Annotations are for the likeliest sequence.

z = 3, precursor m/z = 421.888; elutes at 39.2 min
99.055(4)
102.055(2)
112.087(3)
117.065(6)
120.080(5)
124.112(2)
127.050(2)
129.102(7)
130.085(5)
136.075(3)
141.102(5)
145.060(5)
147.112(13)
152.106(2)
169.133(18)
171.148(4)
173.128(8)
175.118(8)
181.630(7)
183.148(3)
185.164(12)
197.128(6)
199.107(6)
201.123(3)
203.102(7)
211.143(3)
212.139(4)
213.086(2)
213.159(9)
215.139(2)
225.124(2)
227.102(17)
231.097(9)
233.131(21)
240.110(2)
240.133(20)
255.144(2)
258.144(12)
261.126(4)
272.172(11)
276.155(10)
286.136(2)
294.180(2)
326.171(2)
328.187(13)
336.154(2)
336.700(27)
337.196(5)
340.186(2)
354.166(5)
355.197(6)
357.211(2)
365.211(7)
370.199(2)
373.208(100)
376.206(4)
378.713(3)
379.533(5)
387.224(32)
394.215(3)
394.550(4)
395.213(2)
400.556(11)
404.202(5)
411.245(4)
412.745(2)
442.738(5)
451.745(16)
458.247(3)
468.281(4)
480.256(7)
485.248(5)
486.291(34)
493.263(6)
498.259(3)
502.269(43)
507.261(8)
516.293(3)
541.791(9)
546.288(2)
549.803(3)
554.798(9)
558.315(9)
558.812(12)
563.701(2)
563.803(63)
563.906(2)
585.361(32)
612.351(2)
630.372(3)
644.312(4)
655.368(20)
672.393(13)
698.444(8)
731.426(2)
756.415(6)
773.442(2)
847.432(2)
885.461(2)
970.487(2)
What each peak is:
175.118,y1 +R
272.172,y2 +P
672.393,y5 +PFR
336.700,y5^2
773.442,y6 +T
387.224,y6^2
451.745,y7^2 +E
502.269,y8^2 +T
558.812,y9^2 +L
261.126,b2 +M(+15.99)L
255.144,y2-NH3
411.245,y3-NH3
558.315,y4-NH3
655.368,y5-NH3
328.187,y5-NH3^2
756.415,y6-NH3
378.713,y6-NH3^2
885.461,y7-NH3
442.738,y7-H2O^2
493.263,y8-H2O^2
549.803,y9-H2O^2
197.128,b2-CH4SO
233.131,a2
400.556,parent-CH4SO^3
102.055,imm E
112.087,imm R-NH3
120.080,imm F
Peptide call: M(+15.99)LTETPFRPR (confidence 99%)
Molecular formula: C55H90N16O16S; Theoretical neutral mass: 1262.6441 Da; Share of listed intensity explained: 33%; Cleavages seen: 7 of 9; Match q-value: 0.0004

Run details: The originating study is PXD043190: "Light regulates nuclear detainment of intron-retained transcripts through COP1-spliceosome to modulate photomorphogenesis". The sample derives from Arabidopsis thaliana. Digestion protease: trypsin. Which instrument and fragmentation? Orbitrap Fusion and HCD.